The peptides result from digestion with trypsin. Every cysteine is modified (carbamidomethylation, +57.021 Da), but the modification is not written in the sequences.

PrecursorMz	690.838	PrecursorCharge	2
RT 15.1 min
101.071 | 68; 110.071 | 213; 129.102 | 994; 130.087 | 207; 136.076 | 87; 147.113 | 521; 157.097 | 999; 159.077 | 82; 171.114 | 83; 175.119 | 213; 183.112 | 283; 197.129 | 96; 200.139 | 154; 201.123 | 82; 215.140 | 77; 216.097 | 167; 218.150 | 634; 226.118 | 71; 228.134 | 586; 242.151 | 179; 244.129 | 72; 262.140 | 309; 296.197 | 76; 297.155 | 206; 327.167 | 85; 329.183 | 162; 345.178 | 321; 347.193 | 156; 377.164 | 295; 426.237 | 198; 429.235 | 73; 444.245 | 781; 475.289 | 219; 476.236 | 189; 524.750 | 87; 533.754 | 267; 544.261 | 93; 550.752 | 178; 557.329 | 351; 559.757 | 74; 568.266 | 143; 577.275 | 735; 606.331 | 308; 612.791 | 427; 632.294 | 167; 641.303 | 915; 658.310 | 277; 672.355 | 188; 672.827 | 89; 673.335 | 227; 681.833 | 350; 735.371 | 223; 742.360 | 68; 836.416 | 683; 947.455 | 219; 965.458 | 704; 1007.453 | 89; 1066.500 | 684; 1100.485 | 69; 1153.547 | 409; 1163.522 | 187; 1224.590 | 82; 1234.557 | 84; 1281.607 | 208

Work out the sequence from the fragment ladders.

Precursor m/z = 690.838, charge = 2+, neutral mass = 1379.661 Da.

With water plus a proton (19.018) as the starting point, the y ladder from the C-terminus reads:
y1 147.113: +128.095 = K
y2 218.150: +71.037 = A
y3 347.193: +129.043 = E
y4 475.289: +128.096 = K
y5 606.331: +131.042 = M
y6 735.371: +129.040 = E
y7 836.416: +101.045 = T
y8 965.458: +129.042 = E
y9 1066.500: +101.042 = T
y10 1153.547: +87.047 = S
y11 1224.590: +71.043 = A
y12 1281.607: +57.017 = G
Whole peptide (MH+) minus the last y ion: 99.06 = V

b series, read from the N-terminus, beginning at a proton (1.007):
b? 157.097: +156.090 = perhaps R, or G + V (order unknown)
b? 228.134: +71.037 = A
b? 1163.522: +935.388 = an unread stretch
b? 1234.557: +71.035 = A
Going from the last b ion to the whole peptide (MH+ minus water): 128.10 = K

The sequence assigned to this spectrum is VGASTETEMKEAK, and its computed mass is 1379.660 Da.

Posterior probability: 0.99
Annotated peaks: 157.097 is b2+, 129.102 is a2+, 641.303 is y12++, 577.275 is y10++, 965.458 is y8+, 1066.500 is y9+, 836.416 is y7+, 218.150 is y2+, 228.134 is b3+, 147.113 is y1+, 612.791 is y11++, 1153.547 is y10+, 681.833 is precursor-H2O++, 606.331 is y5+, 533.754 is y9++, 735.371 is y6+, 947.455 is y8-H2O+, 475.289 is y4+, 1281.607 is y12+, 130.087 is y1-NH3+, 297.155 is b4-H2O+, 1163.522 is b11+, 216.097 is GAS internal, 632.294 is y12-H2O++, 329.183 is y3-H2O+, 347.193 is y3+, 200.139 is a3+, 568.266 is y10-H2O++, 524.750 is y9-H2O++, 1234.557 is b12+, 1224.590 is y11+, 159.077 is AS internal, 201.123 is y2-NH3+